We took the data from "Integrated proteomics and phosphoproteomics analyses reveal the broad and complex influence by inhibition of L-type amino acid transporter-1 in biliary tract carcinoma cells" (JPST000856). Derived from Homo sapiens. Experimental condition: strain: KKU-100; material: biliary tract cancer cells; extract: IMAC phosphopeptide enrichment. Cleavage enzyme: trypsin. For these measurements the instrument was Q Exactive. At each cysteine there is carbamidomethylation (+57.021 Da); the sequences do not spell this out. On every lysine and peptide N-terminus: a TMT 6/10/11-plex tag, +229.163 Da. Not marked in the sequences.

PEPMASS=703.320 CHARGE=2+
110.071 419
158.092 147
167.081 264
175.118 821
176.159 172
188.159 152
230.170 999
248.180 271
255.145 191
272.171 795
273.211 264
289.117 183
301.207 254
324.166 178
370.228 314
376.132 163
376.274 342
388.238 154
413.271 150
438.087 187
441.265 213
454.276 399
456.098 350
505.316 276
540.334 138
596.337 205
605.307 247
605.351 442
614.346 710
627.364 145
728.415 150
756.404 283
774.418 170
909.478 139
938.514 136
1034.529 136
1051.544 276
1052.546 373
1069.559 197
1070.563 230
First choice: AS[Phospho]AVSELS[Phospho]PR
Confidence: strong, 95%
Formula: C50[13C]4H95N14[15N]O24P2
Cleavages seen: 3 of 9
Protein's organism: Homo sapiens
Matched peaks:
230.170 → tag ion
175.118 → y1
272.171 → y2
454.276 → y4-H3PO4
370.228 → b2-H3PO4
756.404 → b6-H3PO4
273.211 → a1
301.207 → b1
441.265 → b3-H3PO4
255.145 → y2-NH3
158.092 → y1-NH3
627.364 → b5-H3PO4
540.334 → b4-H3PO4